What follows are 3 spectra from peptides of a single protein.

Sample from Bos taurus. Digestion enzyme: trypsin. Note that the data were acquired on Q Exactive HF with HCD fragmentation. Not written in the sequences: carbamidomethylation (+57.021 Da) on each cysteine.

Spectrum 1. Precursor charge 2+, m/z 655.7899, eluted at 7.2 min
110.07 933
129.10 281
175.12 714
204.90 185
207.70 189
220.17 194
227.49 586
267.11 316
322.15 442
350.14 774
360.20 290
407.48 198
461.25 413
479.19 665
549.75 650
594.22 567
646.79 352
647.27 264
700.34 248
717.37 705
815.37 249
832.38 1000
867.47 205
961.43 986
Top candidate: [-17.0265]-QTHEDQQTGQR 99%
Fragment annotation: 110.07: imm H | 175.12: y1 | 267.11: internal HE | 322.15: a3 | 350.14: b3 | 360.20: y3 | 461.25: y4 | 479.19: b4 | 549.75: y9(2+) | 594.22: b5 | 646.79: prec-18(2+) | 647.27: prec-17(2+) | 700.34: y6-17 | 717.37: y6 | 815.37: y7-17 | 832.38: y7 | 961.43: y8

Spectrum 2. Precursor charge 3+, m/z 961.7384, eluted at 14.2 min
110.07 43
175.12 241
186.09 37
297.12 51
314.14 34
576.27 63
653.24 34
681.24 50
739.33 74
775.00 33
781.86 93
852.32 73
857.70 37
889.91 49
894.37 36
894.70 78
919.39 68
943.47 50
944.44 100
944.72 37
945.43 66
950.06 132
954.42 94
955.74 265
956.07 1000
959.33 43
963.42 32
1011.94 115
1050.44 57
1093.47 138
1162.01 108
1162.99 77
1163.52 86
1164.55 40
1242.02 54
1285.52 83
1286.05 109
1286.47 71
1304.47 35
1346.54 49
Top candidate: QGQSCHYDETDRQDLSSHYGQTDR 99%
Fragment annotation: 110.07: imm H | 175.12: y1 | 186.09: b2 | 297.12: b3-17 | 314.14: b3 | 576.27: y5 | 681.24: b6-17 | 739.33: y6 | 781.86: y13(2+) | 852.32: b14-17(2+) | 889.91: y15(2+) | 945.43: y8-18 | 954.42: y16(2+) | 955.74: prec-18(3+) | 956.07: prec-17(3+) | 959.33: b8-17 | 963.42: y8 | 1011.94: y17(2+) | 1050.44: y9 | 1093.47: y18(2+) | 1162.01: y19(2+) | 1163.52: y10 | 1242.02: y20(2+) | 1285.52: y21(2+) | 1304.47: b11-17 | 1346.54: b23-17(2+)

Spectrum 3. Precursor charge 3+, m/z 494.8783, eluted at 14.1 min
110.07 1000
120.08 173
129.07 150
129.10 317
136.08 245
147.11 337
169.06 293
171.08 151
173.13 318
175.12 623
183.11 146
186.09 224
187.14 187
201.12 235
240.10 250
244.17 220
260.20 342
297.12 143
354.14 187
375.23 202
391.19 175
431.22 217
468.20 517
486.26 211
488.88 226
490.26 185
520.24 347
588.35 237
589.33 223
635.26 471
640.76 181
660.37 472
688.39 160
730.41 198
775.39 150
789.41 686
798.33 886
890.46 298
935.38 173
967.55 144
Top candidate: QGQSFHYDETDR 99%
Fragment annotation: 110.07: imm H | 120.08: imm F | 136.08: imm Y | 169.06: b2-17 | 175.12: y1 | 186.09: b2 | 297.12: b3-17 | 391.19: y3 | 468.20: y7(2+) | 488.88: prec-18(3+) | 520.24: y4 | 635.26: y5 | 640.76: y10-17(2+) | 798.33: y6 | 935.38: y7

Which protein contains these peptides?
Repetin (RPTN, A0A3Q1M4I0).

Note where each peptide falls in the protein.
QGQSCHYDETDRQDLSSHYGQTDR (632-655), QGQSFHYDETDR (668-679), QTHEDQQTGQR (929-939).

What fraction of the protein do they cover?
Sequence coverage: 47/1236 residues, 4%.